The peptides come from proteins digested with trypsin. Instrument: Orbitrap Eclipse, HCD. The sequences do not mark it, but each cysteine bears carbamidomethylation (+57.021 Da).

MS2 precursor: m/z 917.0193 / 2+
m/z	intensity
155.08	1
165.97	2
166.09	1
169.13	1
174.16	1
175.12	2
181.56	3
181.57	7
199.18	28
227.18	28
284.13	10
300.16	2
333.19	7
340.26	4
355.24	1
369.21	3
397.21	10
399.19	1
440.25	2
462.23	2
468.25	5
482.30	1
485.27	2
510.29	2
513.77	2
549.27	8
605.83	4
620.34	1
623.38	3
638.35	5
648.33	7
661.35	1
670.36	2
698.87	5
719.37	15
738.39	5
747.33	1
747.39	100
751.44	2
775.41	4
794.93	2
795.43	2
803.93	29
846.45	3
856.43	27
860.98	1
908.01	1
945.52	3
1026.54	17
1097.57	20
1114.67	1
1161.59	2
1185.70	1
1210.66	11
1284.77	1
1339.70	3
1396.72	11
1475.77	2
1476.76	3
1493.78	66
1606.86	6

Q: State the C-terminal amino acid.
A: R, arginine.

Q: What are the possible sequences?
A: LILPGELAK(+42.01)HAVSEGTR (very high, 99%)

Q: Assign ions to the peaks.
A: PG internal = 155.08, y(1) = 175.12, a(2) = 199.18, b(2) = 227.18, PGE internal = 284.13, GEL internal = 300.16, y(3) = 333.19, b(3) = 340.26, LAK(+42.01) internal = 355.24, LPGE internal = 397.21, y(4) = 462.23, PGELA internal = 468.25, y(9)^2 = 513.77, y(5) = 549.27, y(11)^2 = 605.83, b(6) = 623.38, PGELAK(+42.01) internal = 638.35, y(6) = 648.33, y(12)-H2O^2 = 661.35, y(12)^2 = 670.36, y(13)^2 = 698.87, y(7) = 719.37, y(14)-H2O^2 = 738.39, y(14)^2 = 747.39, y(15)-H2O^2 = 794.93, y(15)-NH3^2 = 795.43, y(15)^2 = 803.93, y(8) = 856.43, precursor-H2O^2 = 908.01, y(9) = 1026.54, y(10) = 1097.57, b(10) = 1114.67, b(11) = 1185.70, y(11) = 1210.66, b(12) = 1284.77, y(12) = 1339.70, y(13) = 1396.72, y(14)-H2O = 1475.77, y(14)-NH3 = 1476.76, y(14) = 1493.78, y(15) = 1606.86

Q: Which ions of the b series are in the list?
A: b2, b3, b6, b10, b11 and b12.

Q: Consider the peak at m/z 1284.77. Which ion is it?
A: m/z 1284.77 is assigned as b(12), that is, the first 12 residues (LILPGELAKHAV), charge 1+.